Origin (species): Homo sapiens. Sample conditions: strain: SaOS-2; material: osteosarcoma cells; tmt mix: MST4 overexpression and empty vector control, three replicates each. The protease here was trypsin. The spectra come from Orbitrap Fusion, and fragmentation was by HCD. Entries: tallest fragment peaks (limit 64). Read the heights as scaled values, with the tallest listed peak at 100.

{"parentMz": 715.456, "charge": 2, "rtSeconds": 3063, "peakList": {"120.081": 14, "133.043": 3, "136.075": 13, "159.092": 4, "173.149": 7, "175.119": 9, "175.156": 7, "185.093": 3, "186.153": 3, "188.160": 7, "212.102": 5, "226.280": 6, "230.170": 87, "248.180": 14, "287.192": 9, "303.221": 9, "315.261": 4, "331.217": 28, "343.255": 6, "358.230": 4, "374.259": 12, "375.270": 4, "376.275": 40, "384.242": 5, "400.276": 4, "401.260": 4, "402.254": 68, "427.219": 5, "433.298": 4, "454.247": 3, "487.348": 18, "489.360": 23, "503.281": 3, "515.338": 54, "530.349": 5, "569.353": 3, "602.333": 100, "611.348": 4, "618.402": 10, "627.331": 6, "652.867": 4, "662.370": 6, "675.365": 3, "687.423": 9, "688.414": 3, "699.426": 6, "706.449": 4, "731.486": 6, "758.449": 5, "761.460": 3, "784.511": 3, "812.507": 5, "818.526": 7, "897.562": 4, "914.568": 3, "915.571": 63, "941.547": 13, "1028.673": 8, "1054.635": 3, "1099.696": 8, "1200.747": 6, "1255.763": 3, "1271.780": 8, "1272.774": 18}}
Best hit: [TMT6plex]-TALPSLELK[TMT6plex] - 99%
Modifications: a TMT 6/10/11-plex tag on the N-terminus and a TMT 6/10/11-plex tag on K9 | Molecular formula: C60[13C]8H118N12[15N]2O18 | Share of listed intensity explained: 59% | Cleavages seen: 8 of 8 | Protein match: ATP synthase subunit s, mitochondrial (DMAC2L, Q99766) | Position in protein: 188-196 | Organism: Homo sapiens | Residues whose order the peaks leave open: none
Fragment annotation: int PS 185.093 | tag ion 230.170 | a1 303.221 | b1 331.217 | a2 374.259 | y1 376.275 | b2-H2O 384.242 | b2 402.254 | int PSLE 427.219 | a3 487.348 | y2 489.360 | b3 515.338 | y3 618.402 | b5 699.426 | parent-H2O 2+ 706.449 | y4 731.486 | a6 784.511 | b6 812.507 | y5 818.526 | y6-H2O 897.562 | y6 915.571 | b7 941.547 | b8 1054.635 | y8 1099.696